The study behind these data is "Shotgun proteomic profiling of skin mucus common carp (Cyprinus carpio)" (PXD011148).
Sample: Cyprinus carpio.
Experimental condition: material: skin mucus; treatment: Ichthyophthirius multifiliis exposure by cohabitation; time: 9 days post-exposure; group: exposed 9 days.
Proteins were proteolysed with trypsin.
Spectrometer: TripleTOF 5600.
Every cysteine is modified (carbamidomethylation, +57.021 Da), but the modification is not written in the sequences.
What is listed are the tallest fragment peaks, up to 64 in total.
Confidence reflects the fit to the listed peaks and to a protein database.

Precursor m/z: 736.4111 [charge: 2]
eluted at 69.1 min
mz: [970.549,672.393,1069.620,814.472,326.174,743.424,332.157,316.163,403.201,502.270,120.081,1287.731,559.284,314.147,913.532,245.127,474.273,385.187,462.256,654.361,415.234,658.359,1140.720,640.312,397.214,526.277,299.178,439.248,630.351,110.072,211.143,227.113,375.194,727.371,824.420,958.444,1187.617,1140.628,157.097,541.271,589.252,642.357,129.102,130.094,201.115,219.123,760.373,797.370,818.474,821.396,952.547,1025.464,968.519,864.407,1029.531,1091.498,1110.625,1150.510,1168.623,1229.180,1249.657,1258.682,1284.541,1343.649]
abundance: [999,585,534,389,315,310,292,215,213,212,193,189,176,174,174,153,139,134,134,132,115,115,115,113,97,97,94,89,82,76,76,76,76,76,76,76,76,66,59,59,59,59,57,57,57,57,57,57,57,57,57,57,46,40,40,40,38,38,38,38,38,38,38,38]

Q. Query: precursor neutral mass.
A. Take the m/z, subtract 1.00728, multiply what remains by 2, and you get 1470.808 Da.

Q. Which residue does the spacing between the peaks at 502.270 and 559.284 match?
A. They sit 57.014 apart, and that matches glycine (G) (residue mass 57.021).

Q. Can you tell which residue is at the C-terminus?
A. K (lysine).

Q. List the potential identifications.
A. SPFAVGVAAPLDLSK [99%]

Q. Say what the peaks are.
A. 120.081 [F immonium]; 129.102 [y1-H2O]; 157.097 [a2]; 211.143 [int. PL]; 245.127 [int. PF]; 314.147 [b3-H2O]; 316.163 [int. PFA]; 332.157 [b3]; 385.187 [b4-H2O]; 403.201 [b4]; 415.234 [int. PFAV]; 462.256 [y4]; 474.273 [a5]; 502.270 [b5]; 541.271 [b6-H2O]; 559.284 [b6]; 658.359 [b7]; 672.393 [y6]; 743.424 [y7]; 814.472 [y8]; 913.532 [y9]; 952.547 [y10-H2O]; 970.549 [y10]; 1069.620 [y11]; 1287.731 [y13]

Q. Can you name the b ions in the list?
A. b3, b4, b5, b6 and b7.

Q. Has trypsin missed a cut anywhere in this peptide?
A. The peptide contains none.

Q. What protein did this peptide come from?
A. Filamin B (A0A8C1MCV1), residues 959 to 973 (shared; other genes: 35).

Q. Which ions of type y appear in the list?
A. y4, y6, y7, y8, y9, y10, y11 and y13.